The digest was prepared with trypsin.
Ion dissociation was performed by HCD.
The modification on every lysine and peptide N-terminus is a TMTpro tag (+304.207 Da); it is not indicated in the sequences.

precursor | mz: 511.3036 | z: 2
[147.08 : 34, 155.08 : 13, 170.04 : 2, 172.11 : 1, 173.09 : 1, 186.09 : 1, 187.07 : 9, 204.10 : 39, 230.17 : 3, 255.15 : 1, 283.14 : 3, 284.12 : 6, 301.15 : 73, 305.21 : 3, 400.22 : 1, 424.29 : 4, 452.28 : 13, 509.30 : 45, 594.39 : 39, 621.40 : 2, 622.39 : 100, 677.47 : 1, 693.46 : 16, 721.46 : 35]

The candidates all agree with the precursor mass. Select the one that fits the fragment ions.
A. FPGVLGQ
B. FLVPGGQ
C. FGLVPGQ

The answer is FGLVPGQ, option C.

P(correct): 0.99
Assignments: y1 = 147.08, y2 = 204.10, y3 = 301.15, y4 = 400.22, b1 = 452.28, b2 = 509.30, b3 = 622.39, b4 = 721.46, y2-H2O = 186.09, y2-NH3 = 187.07, y3-H2O = 283.14, y3-NH3 = 284.12, a1 = 424.29, a3 = 594.39, a4 = 693.46, int PG = 155.08, cleaved tag = 305.21